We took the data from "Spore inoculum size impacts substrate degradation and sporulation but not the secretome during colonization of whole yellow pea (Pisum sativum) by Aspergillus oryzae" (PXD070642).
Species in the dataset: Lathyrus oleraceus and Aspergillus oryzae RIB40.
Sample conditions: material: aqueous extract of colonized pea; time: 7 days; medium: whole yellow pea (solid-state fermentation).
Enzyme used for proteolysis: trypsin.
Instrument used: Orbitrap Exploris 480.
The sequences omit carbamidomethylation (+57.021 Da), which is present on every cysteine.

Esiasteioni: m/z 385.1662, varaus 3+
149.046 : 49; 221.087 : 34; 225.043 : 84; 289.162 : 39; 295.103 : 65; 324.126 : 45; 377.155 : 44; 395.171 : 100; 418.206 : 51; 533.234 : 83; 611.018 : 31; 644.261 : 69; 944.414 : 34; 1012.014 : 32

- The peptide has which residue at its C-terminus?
  Arginine [R].

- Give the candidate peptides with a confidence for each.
  EHGAPEDENR
Reliability: 0.99

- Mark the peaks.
  289.162 (y2) | 324.126 (b3) | 377.155 (b4-H2O) | 395.171 (b4) | 418.206 (y3) | 533.234 (y4) | 644.261 (y5-H2O)

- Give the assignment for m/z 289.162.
  You are looking at y2 at m/z 289.162, which corresponds to the last 2 residues (NR), charge 1+.

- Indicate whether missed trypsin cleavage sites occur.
  No missed cleavages.